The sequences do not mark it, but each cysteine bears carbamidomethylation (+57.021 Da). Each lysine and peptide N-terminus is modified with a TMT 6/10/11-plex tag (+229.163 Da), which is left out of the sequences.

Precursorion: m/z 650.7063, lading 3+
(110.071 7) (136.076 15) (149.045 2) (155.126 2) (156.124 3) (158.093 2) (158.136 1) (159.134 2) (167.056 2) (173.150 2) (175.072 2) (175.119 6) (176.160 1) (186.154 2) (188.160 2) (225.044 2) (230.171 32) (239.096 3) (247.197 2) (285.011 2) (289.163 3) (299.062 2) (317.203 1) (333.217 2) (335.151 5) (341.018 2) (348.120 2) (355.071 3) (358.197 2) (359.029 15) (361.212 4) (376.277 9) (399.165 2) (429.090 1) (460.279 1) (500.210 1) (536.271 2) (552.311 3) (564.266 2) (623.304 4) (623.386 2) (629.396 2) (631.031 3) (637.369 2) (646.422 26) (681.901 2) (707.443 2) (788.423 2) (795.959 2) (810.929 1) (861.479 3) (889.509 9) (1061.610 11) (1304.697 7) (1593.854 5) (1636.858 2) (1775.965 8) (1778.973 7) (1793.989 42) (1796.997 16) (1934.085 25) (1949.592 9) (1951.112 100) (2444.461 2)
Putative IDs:
1) MVEKDQDGGRK: confident
PTMs: only the fixed ones; Molecular formula: C74[13C]12H147N20[15N]3O25S; Monoisotopic mass: 1949.0973 Da; Share of listed intensity explained: 23%; Backbone bonds with an ion: 5 of 10; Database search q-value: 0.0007; Order not fixed by the main ion series: E3-D5, Q6-D7, G8-R10
Assigned peaks:
230.171 whole tag
333.217 a1
361.212 b1
376.277 y1
460.279 b2
629.396 y4-NH3
646.422 y4
889.509 y6
1061.610 b5
1304.697 b7

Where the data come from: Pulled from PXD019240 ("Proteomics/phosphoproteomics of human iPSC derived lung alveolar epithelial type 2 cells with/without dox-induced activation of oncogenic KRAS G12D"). Biological source: Homo sapiens. Sample conditions: strain: iPSC line with NKX2-1 GFP and SFTPC tdTomato reporters; material: iPSC-derived alveolar epithelial type 2 cells; genotype: doxycycline-inducible KRAS G12D in AAVS1; extract: whole proteome; tmt mix: doxycycline vs vehicle. The peptides result from digestion with trypsin. The experiment used Q Exactive HF-X as its mass spectrometer. Where isotope peaks gave a fragment's charge, it was converted to its singly charged m/z.